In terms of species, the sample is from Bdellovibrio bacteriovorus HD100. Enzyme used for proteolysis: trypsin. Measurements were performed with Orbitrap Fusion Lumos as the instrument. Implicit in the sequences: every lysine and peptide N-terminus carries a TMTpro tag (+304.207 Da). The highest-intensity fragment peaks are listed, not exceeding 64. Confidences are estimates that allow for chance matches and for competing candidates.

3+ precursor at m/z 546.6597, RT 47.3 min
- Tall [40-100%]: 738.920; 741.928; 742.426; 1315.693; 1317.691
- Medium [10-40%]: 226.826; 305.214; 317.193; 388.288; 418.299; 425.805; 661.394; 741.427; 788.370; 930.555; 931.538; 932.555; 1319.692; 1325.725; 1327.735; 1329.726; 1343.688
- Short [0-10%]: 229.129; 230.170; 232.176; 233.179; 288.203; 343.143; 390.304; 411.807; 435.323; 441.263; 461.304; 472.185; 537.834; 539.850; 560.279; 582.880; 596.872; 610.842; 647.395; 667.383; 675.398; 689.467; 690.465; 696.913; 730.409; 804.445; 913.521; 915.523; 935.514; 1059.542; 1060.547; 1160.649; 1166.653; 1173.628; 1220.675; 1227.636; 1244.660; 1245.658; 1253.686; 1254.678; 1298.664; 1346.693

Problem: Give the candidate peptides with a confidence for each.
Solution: LKPMNEAAR
Assignment confidence: high, 99%
Runners-up: none in contention

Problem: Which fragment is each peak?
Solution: 229.13: y2-NH3, 305.21: cleaved tag, 317.19: y3, 390.30: a1, 418.30: b1, 425.81: b2++, 539.85: b4++, 560.28: y5, 596.87: b5++, 610.84: y8++, 661.39: b6++, 696.91: b7++, 788.37: y7, 1220.68: y8

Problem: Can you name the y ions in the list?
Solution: y3, y5, y7 and y8.

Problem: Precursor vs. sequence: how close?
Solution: The calculated value is m/z 546.6599, and the resulting error is -0.4 ppm.